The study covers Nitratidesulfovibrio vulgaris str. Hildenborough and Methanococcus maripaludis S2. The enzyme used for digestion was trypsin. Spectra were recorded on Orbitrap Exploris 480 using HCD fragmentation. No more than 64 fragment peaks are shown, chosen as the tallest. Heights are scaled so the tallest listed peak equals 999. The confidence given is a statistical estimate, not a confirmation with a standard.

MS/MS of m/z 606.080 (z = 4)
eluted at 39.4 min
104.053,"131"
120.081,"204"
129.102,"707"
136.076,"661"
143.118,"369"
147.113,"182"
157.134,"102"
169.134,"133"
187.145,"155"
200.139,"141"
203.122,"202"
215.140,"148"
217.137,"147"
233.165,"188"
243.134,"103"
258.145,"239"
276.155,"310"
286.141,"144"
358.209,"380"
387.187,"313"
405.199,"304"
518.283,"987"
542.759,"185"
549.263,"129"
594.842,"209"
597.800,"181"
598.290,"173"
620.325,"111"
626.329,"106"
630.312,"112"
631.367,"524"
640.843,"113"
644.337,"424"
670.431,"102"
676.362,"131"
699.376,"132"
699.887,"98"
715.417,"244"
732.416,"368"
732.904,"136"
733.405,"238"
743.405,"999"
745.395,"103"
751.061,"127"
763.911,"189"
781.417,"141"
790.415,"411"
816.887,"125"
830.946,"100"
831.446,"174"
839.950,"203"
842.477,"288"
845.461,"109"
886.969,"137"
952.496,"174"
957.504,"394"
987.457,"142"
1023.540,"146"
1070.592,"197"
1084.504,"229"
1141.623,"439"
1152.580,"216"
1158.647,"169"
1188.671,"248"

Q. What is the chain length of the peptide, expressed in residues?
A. 22 residues.

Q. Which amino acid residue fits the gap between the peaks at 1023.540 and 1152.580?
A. The gap equals 129.040 and corresponds to glutamate (E), which has a residue mass of 129.043.

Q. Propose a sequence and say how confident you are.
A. GITRDTVVDLAKEAGYTIIEEK (0.99)

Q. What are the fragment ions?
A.
147.113,y1
276.155,y2
405.199,y3
518.283,y4
631.367,y5
732.416,y6
952.496,y8
1023.540,y9
1152.580,y10
640.843,y11^2
676.362,y12^2
732.904,y13^2
790.415,y14^2
839.950,y15^2
751.061,y20^3
644.337,b6
743.405,b7
842.477,b8
957.504,b9
1070.592,b10
1141.623,b11
699.887,b13^2
763.911,b15^2
129.102,y1-H2O
258.145,y2-H2O
387.187,y3-H2O
781.417,y14-H2O^2
830.946,y15-H2O^2
831.446,y15-NH3^2
626.329,b6-H2O
886.969,b17-H2O^2
143.118,a2
187.145,internal IT-CO
200.139,internal AK
215.140,internal IT
243.134,internal IE
136.076,immonium Y
733.405,y13^2 isotope

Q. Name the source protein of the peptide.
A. Branched-chain-amino-acid aminotransferase (ilvE, Q6M0Y6, Methanococcus maripaludis), residues 205 to 226.

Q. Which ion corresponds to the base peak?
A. Peak m/z 743.405 -> b7: the first 7 residues (GITRDTV), charge 1+.

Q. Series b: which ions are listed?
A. b6, b7, b8, b9, b10, b11, b13 and b15.

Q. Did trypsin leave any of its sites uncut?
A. Number missed: 2, directly after R4 and K12.